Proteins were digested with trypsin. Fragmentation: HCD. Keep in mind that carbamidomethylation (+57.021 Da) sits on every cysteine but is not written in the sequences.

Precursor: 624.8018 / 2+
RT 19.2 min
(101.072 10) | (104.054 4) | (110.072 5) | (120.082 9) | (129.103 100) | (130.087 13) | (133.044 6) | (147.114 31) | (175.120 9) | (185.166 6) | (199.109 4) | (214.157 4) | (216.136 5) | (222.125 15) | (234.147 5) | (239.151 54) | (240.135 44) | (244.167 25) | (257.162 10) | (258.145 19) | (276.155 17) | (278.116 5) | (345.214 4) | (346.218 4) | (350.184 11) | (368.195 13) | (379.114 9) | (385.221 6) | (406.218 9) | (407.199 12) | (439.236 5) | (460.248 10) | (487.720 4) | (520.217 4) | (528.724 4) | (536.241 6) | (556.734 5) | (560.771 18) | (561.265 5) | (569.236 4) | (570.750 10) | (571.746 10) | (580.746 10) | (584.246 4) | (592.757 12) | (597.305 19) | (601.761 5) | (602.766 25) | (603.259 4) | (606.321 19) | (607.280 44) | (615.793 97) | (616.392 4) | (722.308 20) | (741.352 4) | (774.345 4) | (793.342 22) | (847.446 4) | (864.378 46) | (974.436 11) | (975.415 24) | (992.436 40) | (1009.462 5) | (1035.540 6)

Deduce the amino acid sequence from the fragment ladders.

With a charge of 2+, the precursor at m/z 624.8018 amounts to 1247.589 Da as a neutral molecule.

For the y series, read from the C-terminus and start from water plus a proton (19.018):
y1 147.114: +128.096 = K
y2 276.155: +129.041 = E
y3 407.199: +131.044 = M
y4 536.241: +129.042 = E
y5 607.280: +71.039 = A
y6 722.308: +115.028 = D
y7 793.342: +71.034 = A
y8 864.378: +71.036 = A
y9 992.436: +128.058 = Q
From the last y ion to the whole peptide (MH+): 256.16 = a gap consistent with K + Q

b series from the N-terminal end, starting value H+ (1.007):
b2 257.162: +256.155 = a gap consistent with K + Q
b3 385.221: +128.059 = Q

That gives <256.155>QAADAEMEK; these steps do not settle the rest.

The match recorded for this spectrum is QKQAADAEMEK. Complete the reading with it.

256.155: QK, 256.154 by calculation
Calculated mass 1247.582 Da; observed 1247.589 Da.

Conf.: confident
Peaks accounted for:
- a1, 101.072
- immonium M, 104.054
- y1-H2O, 129.103
- y1-NH3, 130.087
- y1, 147.114
- b2-H2O, 239.151
- b2-NH3, 240.135
- b2, 257.162
- y2-H2O, 258.145
- y2, 276.155
- b3-NH3, 368.195
- b3, 385.221
- y3, 407.199
- b4-NH3, 439.236
- y9-H2O++, 487.720
- y4, 536.241
- y10++, 560.771
- y5, 607.280
- precursor-H2O++, 615.793
- y6, 722.308
- y7, 793.342
- y8, 864.378
- y9-H2O, 974.436
- y9-NH3, 975.415
- y9, 992.436